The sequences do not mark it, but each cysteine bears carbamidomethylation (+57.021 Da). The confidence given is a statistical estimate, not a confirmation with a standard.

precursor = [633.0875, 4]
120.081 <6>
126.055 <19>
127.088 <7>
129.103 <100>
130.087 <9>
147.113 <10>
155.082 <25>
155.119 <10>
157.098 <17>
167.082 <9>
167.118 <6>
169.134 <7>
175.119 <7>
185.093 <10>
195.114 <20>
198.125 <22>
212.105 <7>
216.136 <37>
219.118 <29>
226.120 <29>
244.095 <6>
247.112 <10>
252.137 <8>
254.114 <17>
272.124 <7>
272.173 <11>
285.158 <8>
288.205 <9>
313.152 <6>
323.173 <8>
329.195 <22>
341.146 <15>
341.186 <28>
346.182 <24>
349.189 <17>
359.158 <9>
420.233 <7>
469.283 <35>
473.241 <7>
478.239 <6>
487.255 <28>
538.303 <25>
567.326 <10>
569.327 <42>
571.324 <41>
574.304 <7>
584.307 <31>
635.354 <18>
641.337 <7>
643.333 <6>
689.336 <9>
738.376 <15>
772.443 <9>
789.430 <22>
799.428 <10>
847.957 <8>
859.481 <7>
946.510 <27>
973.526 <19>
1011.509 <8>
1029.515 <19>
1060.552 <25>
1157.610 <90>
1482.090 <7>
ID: PPSSSKPGPPPQSKPNSSFRPPQK
Confidence in the match: near certain
Monoisotopic mass: 2528.3136 Da | Explained intensity: 55% | Taxon: Homo sapiens
Assigned peaks:
m/z 147.113: y1
m/z 469.283: y4
m/z 772.443: y6
m/z 859.481: y7
m/z 946.510: y8
m/z 1060.552: y9
m/z 799.428: y14²⁺
m/z 847.957: y15²⁺
m/z 973.526: y18²⁺
m/z 195.114: b2
m/z 584.307: b6
m/z 341.186: b7²⁺
m/z 738.376: b8
m/z 1157.610: b12
m/z 129.103: y1-H2O
m/z 130.087: y1-NH3
m/z 1011.509: b11-H2O
m/z 167.118: a2
m/z 252.137: int(PGP)
m/z 254.114: int(PSS-H2O)
m/z 272.124: int(PSS)
m/z 313.152: int(PQS)
m/z 323.173: int(PPQ)
m/z 349.189: int(PGPP)
m/z 359.158: int(PSSS)
m/z 487.255: int(PSSSK)
m/z 538.303: int(PPQSK)
m/z 574.304: int(PGPPPQ)
m/z 635.354: int(PPPQSK)
m/z 689.336: int(PNSSFR)
m/z 120.081: F immonium

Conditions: Species sampled: Homo sapiens. Frag. method: HCD.